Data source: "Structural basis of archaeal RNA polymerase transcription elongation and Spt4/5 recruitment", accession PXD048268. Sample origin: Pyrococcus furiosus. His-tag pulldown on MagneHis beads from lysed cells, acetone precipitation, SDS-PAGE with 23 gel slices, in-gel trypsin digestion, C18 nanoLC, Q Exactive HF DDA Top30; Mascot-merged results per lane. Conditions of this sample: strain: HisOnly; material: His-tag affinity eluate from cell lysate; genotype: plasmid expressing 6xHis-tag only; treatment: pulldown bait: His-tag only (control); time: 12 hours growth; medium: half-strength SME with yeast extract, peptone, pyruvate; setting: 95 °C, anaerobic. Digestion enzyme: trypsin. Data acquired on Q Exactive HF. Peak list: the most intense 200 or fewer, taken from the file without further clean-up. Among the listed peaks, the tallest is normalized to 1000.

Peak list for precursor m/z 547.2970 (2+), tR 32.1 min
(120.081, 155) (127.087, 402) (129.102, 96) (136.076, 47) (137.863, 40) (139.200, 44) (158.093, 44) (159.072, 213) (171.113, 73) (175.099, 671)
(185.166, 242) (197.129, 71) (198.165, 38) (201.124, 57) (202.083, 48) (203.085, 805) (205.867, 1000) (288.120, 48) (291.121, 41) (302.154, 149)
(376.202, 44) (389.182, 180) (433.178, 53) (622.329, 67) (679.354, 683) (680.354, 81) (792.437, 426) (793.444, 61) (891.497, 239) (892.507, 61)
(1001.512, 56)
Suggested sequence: AMVIGTQFAR, probability 90%
Modifications: none | Calculated monoisotopic mass: 1092.5750 Da | Precursor error: +4.1 ppm | Explained intensity: 46% | Cleavages seen: 4 of 9 | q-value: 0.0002 | Source protein: Flavoprotein (PF0751, Q8U2S9) | Position in protein: 105-114
Annotated peaks: Imm-F at 120.081; y1-NH3 at 158.093; int. IG at 171.113; b2 at 203.085; b3 at 302.154; y3-NH3 at 376.202; y5 at 622.329; y6 at 679.354; y6 iso1 at 680.354; y7 at 792.437; y7 iso1 at 793.444; y8 at 891.497; y8 iso1 at 892.507